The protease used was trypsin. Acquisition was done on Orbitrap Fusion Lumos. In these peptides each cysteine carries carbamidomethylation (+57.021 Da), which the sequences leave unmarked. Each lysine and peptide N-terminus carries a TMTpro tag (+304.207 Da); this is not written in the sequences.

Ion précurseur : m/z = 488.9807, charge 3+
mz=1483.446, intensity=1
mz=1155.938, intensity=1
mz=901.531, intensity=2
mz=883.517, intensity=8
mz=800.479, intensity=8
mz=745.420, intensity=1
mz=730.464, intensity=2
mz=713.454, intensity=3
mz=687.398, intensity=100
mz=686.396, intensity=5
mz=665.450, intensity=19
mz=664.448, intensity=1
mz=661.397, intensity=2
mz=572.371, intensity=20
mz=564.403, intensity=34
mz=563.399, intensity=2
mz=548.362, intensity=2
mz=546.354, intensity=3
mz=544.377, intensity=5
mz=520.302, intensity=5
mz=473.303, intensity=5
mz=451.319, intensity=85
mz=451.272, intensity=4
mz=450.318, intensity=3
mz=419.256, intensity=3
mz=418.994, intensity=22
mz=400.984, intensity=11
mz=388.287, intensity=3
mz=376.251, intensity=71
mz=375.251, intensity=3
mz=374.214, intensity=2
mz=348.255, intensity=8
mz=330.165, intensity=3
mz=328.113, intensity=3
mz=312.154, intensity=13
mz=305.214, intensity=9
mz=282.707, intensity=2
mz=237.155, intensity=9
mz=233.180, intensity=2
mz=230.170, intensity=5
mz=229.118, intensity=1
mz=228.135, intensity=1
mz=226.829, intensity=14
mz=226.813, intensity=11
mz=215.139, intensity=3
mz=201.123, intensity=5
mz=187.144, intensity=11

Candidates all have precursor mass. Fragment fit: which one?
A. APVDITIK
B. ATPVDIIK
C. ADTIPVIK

APVDITIK, candidate A.

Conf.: confident
Fragment assignments:
| m/z | ion |
|---|---|
| 187.144 | int. IT-CO |
| 201.123 | int. DI-CO |
| 215.139 | int. IT |
| 229.118 | int. DI |
| 282.707 | y2 2+ |
| 305.214 | tag ion |
| 312.154 | int. PVD |
| 330.165 | int. DIT |
| 348.255 | a1 |
| 376.251 | b1 |
| 451.319 | y1 |
| 473.303 | b2 |
| 544.377 | a3 |
| 564.403 | y2 |
| 572.371 | b3 |
| 665.450 | y3 |
| 687.398 | b4 |
| 800.479 | b5 |
| 883.517 | b6-H2O |
| 901.531 | b6 |